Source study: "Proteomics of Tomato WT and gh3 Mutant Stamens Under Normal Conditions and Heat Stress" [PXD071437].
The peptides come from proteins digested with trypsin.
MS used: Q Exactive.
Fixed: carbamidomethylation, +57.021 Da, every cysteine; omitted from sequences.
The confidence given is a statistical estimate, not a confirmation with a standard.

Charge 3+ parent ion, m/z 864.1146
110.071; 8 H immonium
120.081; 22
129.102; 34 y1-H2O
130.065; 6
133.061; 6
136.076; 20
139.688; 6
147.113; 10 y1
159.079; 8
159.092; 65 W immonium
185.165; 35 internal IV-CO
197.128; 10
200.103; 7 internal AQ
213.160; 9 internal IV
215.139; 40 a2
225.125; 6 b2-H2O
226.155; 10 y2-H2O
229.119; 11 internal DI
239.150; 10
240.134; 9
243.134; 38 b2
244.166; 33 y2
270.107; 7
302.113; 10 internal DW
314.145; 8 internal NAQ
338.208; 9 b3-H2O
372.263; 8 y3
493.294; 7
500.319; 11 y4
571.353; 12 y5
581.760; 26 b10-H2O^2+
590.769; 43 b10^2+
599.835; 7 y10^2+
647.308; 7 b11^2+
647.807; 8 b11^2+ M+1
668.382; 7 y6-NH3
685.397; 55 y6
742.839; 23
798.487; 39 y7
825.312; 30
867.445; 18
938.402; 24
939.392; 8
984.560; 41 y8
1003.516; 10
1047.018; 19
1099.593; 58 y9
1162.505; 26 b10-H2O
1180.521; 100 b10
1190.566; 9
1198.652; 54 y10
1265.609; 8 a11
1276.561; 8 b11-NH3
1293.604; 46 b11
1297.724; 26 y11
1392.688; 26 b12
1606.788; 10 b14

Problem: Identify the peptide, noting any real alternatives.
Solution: ELITEHNNNDIVVDWLNAQKPK 99%